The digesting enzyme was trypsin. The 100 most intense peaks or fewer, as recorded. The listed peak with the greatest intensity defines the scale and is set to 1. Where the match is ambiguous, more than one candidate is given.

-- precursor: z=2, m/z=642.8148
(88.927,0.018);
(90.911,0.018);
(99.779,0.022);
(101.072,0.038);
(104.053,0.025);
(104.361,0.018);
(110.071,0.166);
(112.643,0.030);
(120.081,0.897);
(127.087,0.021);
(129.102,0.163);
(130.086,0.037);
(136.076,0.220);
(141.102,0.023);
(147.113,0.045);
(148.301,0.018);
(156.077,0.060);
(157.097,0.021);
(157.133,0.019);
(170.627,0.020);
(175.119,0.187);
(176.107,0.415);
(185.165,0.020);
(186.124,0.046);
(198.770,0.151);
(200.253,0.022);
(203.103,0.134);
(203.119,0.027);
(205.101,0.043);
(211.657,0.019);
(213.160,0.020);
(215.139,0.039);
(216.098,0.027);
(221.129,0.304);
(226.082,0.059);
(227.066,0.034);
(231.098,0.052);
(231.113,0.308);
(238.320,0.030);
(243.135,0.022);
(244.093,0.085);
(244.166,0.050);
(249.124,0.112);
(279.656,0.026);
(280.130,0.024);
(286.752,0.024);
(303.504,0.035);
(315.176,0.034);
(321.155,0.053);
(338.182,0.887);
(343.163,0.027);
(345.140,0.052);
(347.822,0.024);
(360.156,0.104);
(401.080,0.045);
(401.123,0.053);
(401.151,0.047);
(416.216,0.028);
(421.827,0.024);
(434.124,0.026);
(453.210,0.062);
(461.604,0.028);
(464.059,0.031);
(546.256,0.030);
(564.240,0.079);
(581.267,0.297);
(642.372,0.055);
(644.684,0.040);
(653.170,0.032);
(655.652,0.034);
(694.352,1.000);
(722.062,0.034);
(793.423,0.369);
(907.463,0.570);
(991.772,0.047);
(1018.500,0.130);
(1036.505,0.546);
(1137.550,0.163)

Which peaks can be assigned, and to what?
694.352 (y_5), 120.081 (immonium F), 338.182 (y_2), 907.463 (y_7), 1036.505 (y_8), 793.423 (y_6), 231.113 (b_2-H2O), 221.129 (a_2), 581.267 (y_4), 136.076 (immonium Y), 175.119 (y_1), 1137.550 (y_9), 203.103 (internal TE-CO), 1018.500 (y_8-H2O), 249.124 (b_2), 360.156 (b_3-H2O), 244.093 (internal EN), 564.240 (y_4-NH3), 453.210 (y_3), 226.082 (internal EN-H2O), 321.155 (y_2-NH3), 345.140 (internal TEN), 231.098 (internal TE), 101.072 (immonium Q), 343.163 (internal ENV), 216.098 (internal EN-CO), 185.165 (internal VL-CO), 213.160 (internal VL)

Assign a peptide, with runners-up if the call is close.
FTENVLQDYR, high, 99%

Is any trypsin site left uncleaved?
Zero.

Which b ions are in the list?
b2.